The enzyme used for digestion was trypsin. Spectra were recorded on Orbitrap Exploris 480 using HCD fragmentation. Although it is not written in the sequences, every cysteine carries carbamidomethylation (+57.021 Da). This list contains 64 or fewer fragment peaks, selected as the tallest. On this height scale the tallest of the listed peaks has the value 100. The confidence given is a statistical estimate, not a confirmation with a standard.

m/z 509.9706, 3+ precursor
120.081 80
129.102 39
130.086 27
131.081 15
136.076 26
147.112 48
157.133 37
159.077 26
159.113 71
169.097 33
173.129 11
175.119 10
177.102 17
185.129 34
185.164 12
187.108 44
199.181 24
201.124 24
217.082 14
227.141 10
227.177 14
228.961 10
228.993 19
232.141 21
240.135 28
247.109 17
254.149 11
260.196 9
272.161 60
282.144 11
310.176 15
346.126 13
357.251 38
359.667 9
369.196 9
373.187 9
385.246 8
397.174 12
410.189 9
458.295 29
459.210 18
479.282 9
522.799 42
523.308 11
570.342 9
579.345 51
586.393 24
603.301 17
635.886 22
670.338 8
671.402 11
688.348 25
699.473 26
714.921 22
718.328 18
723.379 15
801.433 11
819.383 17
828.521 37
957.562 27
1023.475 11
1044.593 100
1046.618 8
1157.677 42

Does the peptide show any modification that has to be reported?
Modifications to report: none.

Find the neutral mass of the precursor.
Neutral mass: 1526.890 Da; formula: (m/z − 1.00728) × 3.

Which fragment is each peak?
147.112 [y1]; 260.196 [y2]; 357.251 [y3]; 458.295 [y4]; 586.393 [y5]; 699.473 [y6]; 828.521 [y7]; 957.562 [y8]; 479.282 [y8++]; 1044.593 [y9]; 522.799 [y9++]; 1157.677 [y10]; 579.345 [y10++]; 635.886 [y11++]; 671.402 [y12++]; 714.921 [y13++]; 187.108 [b2]; 129.102 [y1-H2O]; 130.086 [y1-NH3]; 570.342 [y10-H2O++]; 169.097 [b2-H2O]; 240.135 [b3-H2O]; 159.113 [a2]; 131.081 [int SA-CO]; 157.133 [int AL-CO]; 159.077 [int SA]; 173.129 [int LS-CO]; 185.129 [int AL]; 199.181 [int LL-CO]; 201.124 [int LS]; 217.082 [int SE]; 227.177 [int LL]; 254.149 [int SAL-H2O]; 272.161 [int SAL]; 346.126 [int SEE]; 385.246 [int SALL]; 459.210 [int LSEE]

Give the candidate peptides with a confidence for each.
VSALLSEELKTPIK (confident)

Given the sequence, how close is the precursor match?
Expected m/z 509.9713; deviation -1.3 ppm.

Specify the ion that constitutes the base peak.
At m/z 1044.593 the ion is y9, which denotes the last 9 residues (SEELKTPIK), charge 1+.

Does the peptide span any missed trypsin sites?
Missed cleavages: 1; C-terminal to K10.

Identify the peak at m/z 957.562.
The signal at m/z 957.562 is annotated y8: the last 8 residues (EELKTPIK), charge 1+.